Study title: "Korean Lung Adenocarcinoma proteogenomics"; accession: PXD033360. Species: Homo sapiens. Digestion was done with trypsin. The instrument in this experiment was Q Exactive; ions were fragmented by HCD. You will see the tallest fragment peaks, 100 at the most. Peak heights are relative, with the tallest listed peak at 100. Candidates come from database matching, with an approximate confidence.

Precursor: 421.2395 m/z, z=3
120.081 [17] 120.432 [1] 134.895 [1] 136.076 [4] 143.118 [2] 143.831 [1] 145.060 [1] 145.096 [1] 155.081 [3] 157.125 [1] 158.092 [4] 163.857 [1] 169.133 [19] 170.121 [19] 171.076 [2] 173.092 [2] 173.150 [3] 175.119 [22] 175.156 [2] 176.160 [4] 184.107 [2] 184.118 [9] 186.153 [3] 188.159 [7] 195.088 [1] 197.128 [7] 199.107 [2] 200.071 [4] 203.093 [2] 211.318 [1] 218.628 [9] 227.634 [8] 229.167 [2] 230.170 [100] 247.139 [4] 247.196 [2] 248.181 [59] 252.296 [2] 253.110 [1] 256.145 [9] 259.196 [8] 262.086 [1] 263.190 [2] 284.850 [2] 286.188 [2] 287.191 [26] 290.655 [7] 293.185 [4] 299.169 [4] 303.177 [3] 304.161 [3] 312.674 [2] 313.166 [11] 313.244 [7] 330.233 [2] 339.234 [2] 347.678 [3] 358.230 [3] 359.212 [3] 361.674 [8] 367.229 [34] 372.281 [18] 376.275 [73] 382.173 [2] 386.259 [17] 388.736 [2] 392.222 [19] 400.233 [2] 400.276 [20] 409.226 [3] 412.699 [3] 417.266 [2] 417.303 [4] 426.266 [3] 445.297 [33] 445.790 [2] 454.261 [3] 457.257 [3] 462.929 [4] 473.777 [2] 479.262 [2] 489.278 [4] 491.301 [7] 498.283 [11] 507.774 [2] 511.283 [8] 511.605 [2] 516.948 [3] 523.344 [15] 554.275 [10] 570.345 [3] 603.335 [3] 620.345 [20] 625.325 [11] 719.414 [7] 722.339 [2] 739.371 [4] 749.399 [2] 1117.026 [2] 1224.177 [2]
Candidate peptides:
#1 [TMT6plex]-HSGNNFK[TMT6plex]: near certain, 99%
Modified residues: a TMT 6/10/11-plex tag on the N-terminus and a TMT 6/10/11-plex tag on K7; Formula: C50[13C]8H90N14[15N]2O15; Theoretical neutral mass: 1260.6981 Da; Residues the ladder does not order: none
Peak annotations:
* 376.275 = y1
* 523.344 = y2
* 367.229 = b1
* 184.118 = b1(2+)
* 454.261 = b2
* 227.634 = b2(2+)
* 511.283 = b3
* 256.145 = b3(2+)
* 625.325 = b4
* 313.166 = b4(2+)
* 739.371 = b5
* 218.628 = b2-18(2+)
* 247.139 = b3-18(2+)
* 304.161 = b4-18(2+)
* 722.339 = b5-17
* 361.674 = b5-17(2+)
* 339.234 = a1
* 426.266 = a2
* 120.081 = imm F
* 230.170 = tag ion